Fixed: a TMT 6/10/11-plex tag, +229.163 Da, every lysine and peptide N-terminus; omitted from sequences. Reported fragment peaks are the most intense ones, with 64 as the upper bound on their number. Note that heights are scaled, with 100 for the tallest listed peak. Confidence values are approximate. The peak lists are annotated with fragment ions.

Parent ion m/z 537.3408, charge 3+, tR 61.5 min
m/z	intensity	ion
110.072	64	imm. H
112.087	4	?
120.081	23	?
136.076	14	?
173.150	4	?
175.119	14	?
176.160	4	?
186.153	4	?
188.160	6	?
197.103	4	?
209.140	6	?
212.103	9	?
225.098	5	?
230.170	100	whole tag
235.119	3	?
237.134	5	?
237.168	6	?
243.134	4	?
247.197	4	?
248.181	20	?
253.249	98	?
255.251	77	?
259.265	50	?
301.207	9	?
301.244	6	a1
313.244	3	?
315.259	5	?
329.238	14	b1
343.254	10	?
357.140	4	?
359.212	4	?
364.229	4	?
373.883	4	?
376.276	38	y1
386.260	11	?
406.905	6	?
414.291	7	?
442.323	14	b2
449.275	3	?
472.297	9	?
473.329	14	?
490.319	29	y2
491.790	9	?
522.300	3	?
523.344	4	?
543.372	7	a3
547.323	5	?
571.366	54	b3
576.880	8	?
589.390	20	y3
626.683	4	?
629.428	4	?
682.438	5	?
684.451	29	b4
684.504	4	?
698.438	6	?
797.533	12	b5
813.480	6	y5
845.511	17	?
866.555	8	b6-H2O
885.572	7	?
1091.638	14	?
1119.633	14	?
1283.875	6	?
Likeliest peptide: VLEILSHVNK (very strong)
Elemental formula: C68[13C]8H130N16[15N]2O19 | Explained intensity: 41% | Backbone bonds with an ion: 8 of 9 | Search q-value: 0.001 | Taxon: Pisum sativum | Measured neutral mass: 1609.001 Da

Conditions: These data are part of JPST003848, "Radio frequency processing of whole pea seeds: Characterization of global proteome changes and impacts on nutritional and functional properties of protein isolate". Taxon: Lathyrus oleraceus subsp. oleraceus. Protease: trypsin. The peptides were measured on Q Exactive.